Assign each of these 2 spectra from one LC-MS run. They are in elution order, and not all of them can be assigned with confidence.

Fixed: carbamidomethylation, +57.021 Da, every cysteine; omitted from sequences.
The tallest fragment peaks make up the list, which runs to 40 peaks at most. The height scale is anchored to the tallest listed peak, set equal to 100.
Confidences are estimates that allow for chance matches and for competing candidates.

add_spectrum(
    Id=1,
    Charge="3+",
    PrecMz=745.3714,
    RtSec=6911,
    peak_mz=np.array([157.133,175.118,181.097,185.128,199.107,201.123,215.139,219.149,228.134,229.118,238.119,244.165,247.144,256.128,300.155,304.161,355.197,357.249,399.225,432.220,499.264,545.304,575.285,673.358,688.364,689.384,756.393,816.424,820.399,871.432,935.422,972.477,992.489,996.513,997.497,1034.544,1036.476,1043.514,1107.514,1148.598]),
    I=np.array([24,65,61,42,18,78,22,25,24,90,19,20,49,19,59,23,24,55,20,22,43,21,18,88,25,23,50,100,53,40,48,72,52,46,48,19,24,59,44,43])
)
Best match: no reliable match

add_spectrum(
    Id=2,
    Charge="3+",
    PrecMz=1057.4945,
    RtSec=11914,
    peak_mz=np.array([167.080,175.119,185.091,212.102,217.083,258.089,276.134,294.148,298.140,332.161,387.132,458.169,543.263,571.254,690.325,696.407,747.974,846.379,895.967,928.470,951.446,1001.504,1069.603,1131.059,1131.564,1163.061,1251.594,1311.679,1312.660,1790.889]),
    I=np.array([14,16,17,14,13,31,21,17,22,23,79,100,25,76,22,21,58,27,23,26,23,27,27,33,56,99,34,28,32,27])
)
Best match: CPEALFQPSFLGMEAAGIHELTYNSIM(ox)K
Estimated confidence: 90%
Cleavages seen: 7 of 27
Labelled peaks:
y(2) 294.148
y(10) 1251.594
y(21)²⁺ 1163.061
b(2) 258.089
b(3) 387.132
b(4) 458.169
b(5) 571.254
b(7) 846.379
y(21)-CH4SO²⁺ 1131.059
internal PS-H2O 167.080
internal PS 185.091
internal FQ 276.134
internal PEA 298.140
internal PSF 332.161
y(21)-CH4SO²⁺ M+1 1131.564

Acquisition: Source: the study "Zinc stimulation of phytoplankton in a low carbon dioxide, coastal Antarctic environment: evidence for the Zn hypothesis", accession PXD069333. Experimental condition: organism: marine phytoplankton community (marine metagenome); material: seawater particulate biomass on GFF filter; setting: coastal Antarctic surface ocean, shipboard incubation; treatment: unamended control. The enzyme used for digestion was trypsin. Recorded on Orbitrap Fusion.